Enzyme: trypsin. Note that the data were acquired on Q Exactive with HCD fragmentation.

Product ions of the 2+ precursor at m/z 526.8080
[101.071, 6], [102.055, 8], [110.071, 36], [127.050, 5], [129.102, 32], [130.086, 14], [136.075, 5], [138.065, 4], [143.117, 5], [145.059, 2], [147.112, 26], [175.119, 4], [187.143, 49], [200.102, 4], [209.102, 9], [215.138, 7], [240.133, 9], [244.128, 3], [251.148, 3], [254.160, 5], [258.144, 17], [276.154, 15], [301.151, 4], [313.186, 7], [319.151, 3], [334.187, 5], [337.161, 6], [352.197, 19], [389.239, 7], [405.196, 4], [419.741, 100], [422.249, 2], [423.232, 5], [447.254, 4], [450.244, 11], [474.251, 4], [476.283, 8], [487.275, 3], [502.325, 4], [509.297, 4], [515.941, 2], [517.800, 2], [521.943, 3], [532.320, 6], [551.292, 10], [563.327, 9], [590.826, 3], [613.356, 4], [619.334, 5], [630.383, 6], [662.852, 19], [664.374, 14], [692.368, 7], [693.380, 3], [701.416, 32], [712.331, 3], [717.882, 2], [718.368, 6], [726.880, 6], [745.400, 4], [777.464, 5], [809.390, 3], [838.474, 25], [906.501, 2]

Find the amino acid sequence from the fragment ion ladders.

The precursor at m/z 526.8080, charge 2+, has a neutral mass of 1051.601 Da.

Reading the y ions from the C-terminus, with water plus a proton (19.018) as the start:
y1 147.112: +128.094 = K
y2 276.154: +129.042 = E
y3 389.239: +113.085 = L/I
y4 502.325: +113.086 = L/I
y5 630.383: +128.058 = Q
y6 701.416: +71.033 = A
y7 838.474: +137.058 = H
From the last y ion up to MH+: 214.13 = possibly L/I + T

For the b series, read from the N-terminus and start from a proton (1.007):
b2 215.138: +214.131 = possibly L/I + T
b3 352.197: +137.059 = H
b4 423.232: +71.035 = A
b5 551.292: +128.060 = Q
b6 664.374: +113.082 = L/I
b7 777.464: +113.090 = L/I
b8 906.501: +129.037 = E
Gap between the last b ion and the whole peptide (MH+, less water): 128.10 = K

Putting the steps together: <gap 214.131>HAQLLEK. This is not a full sequence. L = Leu or Ile.

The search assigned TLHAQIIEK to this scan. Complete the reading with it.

214.131 = TL (calculated 214.132)
Whole peptide: calculated 1051.603 Da, measured 1051.601.

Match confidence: secure, 99%
Marked peaks:
- imm(Q), 101.071
- imm(E), 102.055
- imm(H), 110.071
- y1-H2O+, 129.102
- y1-NH3+, 130.086
- y1+, 147.112
- a2+, 187.143
- int(AQ), 200.102
- int(HA), 209.102
- b2+, 215.138
- int(LH), 251.148
- y2-H2O+, 258.144
- y2+, 276.154
- int(AQI), 313.186
- b3-H2O+, 334.187
- int(HAQ), 337.161
- b3+, 352.197
- y3+, 389.239
- y7++, 419.741
- b4+, 423.232
- int(LHAQ), 450.244
- y8++, 476.283
- y4+, 502.325
- prec-H2O++, 517.800
- b5+, 551.292
- y5-NH3+, 613.356
- y5+, 630.383
- b6+, 664.374
- y6+, 701.416
- b7+, 777.464
- y7+, 838.474
- b8+, 906.501